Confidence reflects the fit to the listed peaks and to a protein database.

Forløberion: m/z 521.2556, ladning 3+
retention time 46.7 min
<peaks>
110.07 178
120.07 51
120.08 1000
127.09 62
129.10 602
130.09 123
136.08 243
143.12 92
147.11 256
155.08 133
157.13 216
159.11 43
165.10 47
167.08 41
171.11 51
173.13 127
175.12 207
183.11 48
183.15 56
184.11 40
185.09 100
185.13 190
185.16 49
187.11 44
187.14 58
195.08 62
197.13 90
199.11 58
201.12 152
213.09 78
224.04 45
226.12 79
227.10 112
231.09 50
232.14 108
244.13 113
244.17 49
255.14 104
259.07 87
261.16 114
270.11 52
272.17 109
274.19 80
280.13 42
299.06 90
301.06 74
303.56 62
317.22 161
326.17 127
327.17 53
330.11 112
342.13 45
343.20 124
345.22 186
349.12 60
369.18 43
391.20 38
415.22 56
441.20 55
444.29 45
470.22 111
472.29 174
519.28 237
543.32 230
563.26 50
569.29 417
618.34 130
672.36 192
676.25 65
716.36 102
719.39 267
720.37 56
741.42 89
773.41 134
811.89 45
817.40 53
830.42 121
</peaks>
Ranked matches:
1) EM(ox)AVNDLTEASIPR - 0.90
Calculated mass: 1560.7454 Da
Error: -0.3 ppm
Protein: Motile sperm domain containing 2 (MOSPD2, A0AAA9T770)
Organism: Bos taurus
Precursor neutral mass: 1560.745 Da
Marked peaks: 175.12 (y1) | 272.17 (y2) | 472.29 (y4) | 543.32 (y5) | 672.36 (y6) | 773.41 (y7) | 676.25 (b6) | 255.14 (y2-NH3) | 213.09 (b2-CH4SO) | 259.07 (b2-H2O) | 330.11 (b3-H2O)
Apparently also in the isolation window: KDPEVFQTVSDGLK, 3+, precursor 521.61. Ions: 147.11 (y1) | 244.13 (b2) | 317.22 (y3) | 470.22 (b4) | 519.28 (y5) | 569.29 (b5) | 618.34 (y6) | 716.36 (b6) | 719.39 (y7)

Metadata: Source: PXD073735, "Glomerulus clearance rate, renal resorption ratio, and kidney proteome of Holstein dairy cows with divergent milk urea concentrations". The sample analysed here came from Bos taurus. Sample conditions: strain: German Holstein; material: kidney cortex and medulla; medium: total mixed ration, 15% crude protein. Digestion: trypsin. Instrument used: Q Exactive HF.